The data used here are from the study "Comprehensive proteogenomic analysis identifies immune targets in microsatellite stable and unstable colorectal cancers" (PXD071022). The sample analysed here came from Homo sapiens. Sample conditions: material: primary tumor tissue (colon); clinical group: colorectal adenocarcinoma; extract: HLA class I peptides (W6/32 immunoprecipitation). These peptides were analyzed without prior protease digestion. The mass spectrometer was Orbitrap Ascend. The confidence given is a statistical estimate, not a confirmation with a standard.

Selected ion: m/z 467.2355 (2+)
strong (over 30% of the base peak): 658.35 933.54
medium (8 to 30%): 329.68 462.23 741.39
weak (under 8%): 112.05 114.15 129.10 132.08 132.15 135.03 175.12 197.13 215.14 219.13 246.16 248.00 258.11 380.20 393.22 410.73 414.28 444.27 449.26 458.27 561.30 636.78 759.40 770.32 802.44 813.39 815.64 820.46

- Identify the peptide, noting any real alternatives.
  SSTPVSEAR
Confidence: very high
Not ruled out: none

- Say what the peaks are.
  175.12: y1
246.16: y2
258.11: b3-H2O
329.68: y6^2
380.20: y7^2
462.23: y4
561.30: y5
658.35: y6
741.39: y7-H2O
759.40: y7

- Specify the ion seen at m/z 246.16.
  For m/z 246.16, the assignment is y2: the last 2 residues (AR), charge 1+.

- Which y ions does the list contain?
  y1, y2, y4, y5, y6 and y7.

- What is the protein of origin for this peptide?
  Protein TASOR 2 (TASOR2, Q5VWN6), residues 547 to 555.